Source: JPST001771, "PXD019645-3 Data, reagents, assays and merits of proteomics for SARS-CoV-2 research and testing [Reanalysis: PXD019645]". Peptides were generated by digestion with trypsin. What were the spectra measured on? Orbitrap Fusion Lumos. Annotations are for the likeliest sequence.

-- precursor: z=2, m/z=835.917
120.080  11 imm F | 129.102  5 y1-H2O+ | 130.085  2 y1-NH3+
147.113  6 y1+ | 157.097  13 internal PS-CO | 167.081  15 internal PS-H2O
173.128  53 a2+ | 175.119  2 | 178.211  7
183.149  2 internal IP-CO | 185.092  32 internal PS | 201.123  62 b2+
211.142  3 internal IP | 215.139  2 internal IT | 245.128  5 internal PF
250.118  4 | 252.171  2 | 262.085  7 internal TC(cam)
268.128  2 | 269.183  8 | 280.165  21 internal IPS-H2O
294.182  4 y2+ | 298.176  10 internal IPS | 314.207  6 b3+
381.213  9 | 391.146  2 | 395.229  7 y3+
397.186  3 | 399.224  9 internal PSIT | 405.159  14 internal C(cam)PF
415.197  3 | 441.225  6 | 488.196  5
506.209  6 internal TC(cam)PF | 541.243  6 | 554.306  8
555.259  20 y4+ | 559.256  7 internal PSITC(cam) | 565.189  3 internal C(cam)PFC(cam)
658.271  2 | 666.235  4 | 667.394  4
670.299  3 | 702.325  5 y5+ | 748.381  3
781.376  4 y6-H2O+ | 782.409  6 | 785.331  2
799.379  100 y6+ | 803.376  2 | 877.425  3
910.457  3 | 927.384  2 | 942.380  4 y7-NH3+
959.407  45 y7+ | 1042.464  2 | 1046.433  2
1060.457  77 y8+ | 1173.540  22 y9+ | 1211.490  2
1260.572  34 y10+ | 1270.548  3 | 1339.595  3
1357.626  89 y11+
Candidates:
1. SLIPSITC(cam)PFC(cam)TFK (99%)
Chemical formula: C76H119N17O21S2 | Bonds covered: 12 of 13 | Measured neutral mass: 1669.819 Da | Residues the ladder does not order: S1-L2